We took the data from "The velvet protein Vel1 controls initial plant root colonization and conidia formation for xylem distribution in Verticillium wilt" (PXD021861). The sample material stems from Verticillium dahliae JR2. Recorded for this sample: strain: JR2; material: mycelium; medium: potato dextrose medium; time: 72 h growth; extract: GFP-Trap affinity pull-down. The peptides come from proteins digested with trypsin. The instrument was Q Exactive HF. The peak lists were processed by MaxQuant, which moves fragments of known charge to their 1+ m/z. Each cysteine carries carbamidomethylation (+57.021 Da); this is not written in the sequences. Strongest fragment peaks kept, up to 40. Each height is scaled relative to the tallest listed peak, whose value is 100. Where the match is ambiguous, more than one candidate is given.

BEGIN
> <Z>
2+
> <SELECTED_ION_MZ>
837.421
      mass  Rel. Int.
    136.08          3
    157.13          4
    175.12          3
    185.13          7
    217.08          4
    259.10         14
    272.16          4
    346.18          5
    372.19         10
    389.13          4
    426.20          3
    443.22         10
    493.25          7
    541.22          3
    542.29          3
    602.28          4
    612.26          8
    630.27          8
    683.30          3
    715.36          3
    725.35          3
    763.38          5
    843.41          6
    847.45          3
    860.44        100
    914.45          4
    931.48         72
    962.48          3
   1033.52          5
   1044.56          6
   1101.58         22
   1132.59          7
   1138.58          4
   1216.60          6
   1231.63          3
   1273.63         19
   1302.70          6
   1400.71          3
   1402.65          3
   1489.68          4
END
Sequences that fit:
  IASEGDGIAPGNVFGNR (90%)
Modified residues: none
Elemental formula: C71H112N22O25
Calculated monoisotopic mass: 1672.8169 Da
Share of listed intensity explained: 77%
Bond coverage: 12 of 16
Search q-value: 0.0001
Residues the ladder does not order: I1-A2, G11-V13, G15-N16
Peak annotations:
860.44,y(8)
931.48,y(9)
1101.58,y(11)
1273.63,y(13)
612.26,b(7)-H2O
630.27,b(7)
185.13,b(2)
493.25,y(4)
1216.60,y(12)
1044.56,y(10)
843.41,y(8)-NH3
346.18,y(3)
763.38,y(7)
389.13,int. SEGD
157.13,a(2)
914.45,y(9)-NH3
602.28,a(7)
272.16,b(3)
217.08,int. SE
175.12,y(1)
725.35,b(8)-H2O